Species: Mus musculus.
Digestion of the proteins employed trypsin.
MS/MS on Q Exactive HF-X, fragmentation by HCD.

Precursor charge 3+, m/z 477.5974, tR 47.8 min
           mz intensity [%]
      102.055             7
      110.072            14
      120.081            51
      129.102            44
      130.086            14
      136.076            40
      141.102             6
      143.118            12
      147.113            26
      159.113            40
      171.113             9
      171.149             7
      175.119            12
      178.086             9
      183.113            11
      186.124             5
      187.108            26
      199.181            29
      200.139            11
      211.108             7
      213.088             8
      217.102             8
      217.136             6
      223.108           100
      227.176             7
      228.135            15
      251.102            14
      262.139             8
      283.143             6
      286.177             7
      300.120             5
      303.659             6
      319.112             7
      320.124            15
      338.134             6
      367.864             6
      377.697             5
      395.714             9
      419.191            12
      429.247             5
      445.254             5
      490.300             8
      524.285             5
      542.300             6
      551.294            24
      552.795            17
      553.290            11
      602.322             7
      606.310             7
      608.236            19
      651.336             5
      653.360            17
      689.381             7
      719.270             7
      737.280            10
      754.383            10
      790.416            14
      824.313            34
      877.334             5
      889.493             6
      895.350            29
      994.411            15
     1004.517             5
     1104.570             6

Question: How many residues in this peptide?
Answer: The peptide has 13 residues.

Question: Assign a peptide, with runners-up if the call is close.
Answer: LNVGGSLHYTTLR
Certainty: 99%

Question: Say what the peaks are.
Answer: immonium Y 136.076, y(5) 653.360, y(10)^2 552.795, b(2) 228.135, immonium H 110.072, y(6) 790.416, y(1) 175.119, a(2) 200.139, y(6)^2 395.714, y(4) 490.300, y(11)^2 602.322, b(2)-NH3 211.108, y(10) 1104.570, y(3)-H2O^2 186.124, y(9)^2 524.285

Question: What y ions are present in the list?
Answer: y1, y4, y5, y6, y9, y10 and y11.

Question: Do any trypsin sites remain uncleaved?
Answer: No, none.